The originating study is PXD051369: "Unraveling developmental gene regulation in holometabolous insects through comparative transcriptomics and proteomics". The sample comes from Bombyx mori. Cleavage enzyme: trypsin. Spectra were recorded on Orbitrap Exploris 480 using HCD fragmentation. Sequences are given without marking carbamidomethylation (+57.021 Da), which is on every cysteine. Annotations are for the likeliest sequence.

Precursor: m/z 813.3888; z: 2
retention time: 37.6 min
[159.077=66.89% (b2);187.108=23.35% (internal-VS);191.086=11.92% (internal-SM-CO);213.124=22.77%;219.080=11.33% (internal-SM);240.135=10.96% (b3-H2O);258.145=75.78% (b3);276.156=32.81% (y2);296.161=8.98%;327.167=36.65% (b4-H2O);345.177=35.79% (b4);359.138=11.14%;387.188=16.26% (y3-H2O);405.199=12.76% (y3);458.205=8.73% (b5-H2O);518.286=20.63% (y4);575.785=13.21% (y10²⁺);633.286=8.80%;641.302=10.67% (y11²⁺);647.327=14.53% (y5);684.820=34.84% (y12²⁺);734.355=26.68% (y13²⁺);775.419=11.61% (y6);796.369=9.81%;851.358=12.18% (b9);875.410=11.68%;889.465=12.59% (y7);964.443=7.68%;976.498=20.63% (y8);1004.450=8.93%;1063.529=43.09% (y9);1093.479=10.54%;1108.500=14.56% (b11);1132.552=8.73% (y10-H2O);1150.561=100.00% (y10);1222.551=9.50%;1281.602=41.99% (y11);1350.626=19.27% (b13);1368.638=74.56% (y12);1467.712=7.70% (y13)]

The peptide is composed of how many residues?
Number of residues: 15.

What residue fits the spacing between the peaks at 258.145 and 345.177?
Spacing 87.032 -> serine (S), residue mass 87.032.

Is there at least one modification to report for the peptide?
None to report.

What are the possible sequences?
SAVSMSSSNKELEEK, 99%